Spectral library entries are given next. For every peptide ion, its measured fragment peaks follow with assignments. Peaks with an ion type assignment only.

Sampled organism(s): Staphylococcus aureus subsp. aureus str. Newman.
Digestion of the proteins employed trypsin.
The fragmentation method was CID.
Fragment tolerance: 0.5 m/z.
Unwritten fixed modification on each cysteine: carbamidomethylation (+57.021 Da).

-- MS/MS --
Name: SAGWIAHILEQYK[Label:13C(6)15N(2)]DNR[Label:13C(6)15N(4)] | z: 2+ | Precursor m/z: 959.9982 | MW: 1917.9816
Peak m/z	I(rel)	assignment
299.2	158	y2
695.5	92	a7 or y5-H2O
703.0	313	y11++
705.5	144	b7-H2O
713.5	186	y5
723.5	298	b7
759.6	176	y12++
808.6	119	a8
824.6	111	y6-NH3
836.6	567	b8
837.6	129	b8 iso1
841.6	238	y6
852.6	172	y13++
881.2	248	y14++
970.7	211	y7
1078.7	200	b10
1083.7	1000	y8
1084.7	141	y8 iso1
1196.8	591	y9
1198.0	111	y9 iso1
1206.8	127	b11
1334.0	576	y10
1334.9	136	y10 iso1
1369.9	115	b12
1404.9	624	y11
1406.1	93	y11 iso1
1506.0	97	b13
1518.0	170	y12
1603.0	135	b14-H2O
1621.0	359	b14
1622.0	104	b14 iso1
Reliability: very strong